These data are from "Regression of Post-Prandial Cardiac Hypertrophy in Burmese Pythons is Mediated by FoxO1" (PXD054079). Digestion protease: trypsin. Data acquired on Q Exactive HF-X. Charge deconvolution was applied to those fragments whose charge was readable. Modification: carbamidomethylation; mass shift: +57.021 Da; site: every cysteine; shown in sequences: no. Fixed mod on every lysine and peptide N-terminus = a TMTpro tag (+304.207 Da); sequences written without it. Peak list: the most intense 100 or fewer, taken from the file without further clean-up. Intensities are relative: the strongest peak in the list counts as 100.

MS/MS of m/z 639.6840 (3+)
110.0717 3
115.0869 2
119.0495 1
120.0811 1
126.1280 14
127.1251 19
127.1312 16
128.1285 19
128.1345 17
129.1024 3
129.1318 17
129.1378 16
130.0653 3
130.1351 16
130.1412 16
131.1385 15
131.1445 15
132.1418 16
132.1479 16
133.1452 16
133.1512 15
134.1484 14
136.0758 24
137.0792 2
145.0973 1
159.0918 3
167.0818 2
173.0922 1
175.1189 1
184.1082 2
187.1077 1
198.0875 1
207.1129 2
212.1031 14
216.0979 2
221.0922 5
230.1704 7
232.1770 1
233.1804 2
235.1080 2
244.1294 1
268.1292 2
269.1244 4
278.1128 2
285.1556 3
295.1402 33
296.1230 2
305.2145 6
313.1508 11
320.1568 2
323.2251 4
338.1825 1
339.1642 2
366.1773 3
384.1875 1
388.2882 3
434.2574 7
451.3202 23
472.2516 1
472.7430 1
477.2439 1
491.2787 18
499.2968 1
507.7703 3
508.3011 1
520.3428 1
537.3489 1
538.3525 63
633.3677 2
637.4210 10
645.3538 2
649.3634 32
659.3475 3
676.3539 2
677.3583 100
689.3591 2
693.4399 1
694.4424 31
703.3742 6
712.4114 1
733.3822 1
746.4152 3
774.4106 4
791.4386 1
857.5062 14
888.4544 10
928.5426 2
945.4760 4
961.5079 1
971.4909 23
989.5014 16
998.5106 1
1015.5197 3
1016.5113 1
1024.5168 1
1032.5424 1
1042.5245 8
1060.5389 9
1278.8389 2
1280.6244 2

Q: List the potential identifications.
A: EGWPNTAYGVSK 99%

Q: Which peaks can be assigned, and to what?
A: y1 = 451.32, y2 = 538.35, y3 = 637.42, y4 = 694.44, y5 = 857.51, y6 = 928.54, b1 = 434.26, b2 = 491.28, b3 = 677.36, b4 = 774.41, b5 = 888.45, b6 = 989.50, b7 = 1060.54, b9 = 1280.62, y2-H2O = 520.34, b3-H2O = 659.35, b6-H2O = 971.49, b7-H2O = 1042.52, a3 = 649.36, a4 = 746.42, a6 = 961.51, a7 = 1032.54, int TA-CO = 145.10, int TA = 173.09, int PN-CO = 184.11, int VS = 187.11, int NT-H2O = 198.09, int AY-CO = 207.11, int PN = 212.10, int NT = 216.10, int YG = 221.09, int AY = 235.11, int GVS = 244.13, int PNT-H2O = 295.14, int PNT = 313.15, int PNTA = 384.19, imm(Y) = 136.08, imm(W) = 159.09, cleaved tag = 305.21, reporter ion = 126.13, reporter ion = 127.13, reporter ion = 127.13, reporter ion = 128.13, reporter ion = 128.13, reporter ion = 129.13, reporter ion = 129.14, reporter ion = 130.14, reporter ion = 130.14, reporter ion = 131.14, reporter ion = 131.14, reporter ion = 132.14, reporter ion = 132.15, reporter ion = 133.15, reporter ion = 133.15, reporter ion = 134.15, imm(Y) M+1 = 137.08

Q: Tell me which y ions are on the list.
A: y1, y2, y3, y4, y5 and y6.

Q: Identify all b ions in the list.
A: b1, b2, b3, b4, b5, b6, b7 and b9.

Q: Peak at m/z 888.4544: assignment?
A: The peak at m/z 888.4544 is the ion b5, which here means the first 5 residues (EGWPN), charge 1+.

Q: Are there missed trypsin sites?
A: Missed sites: 0.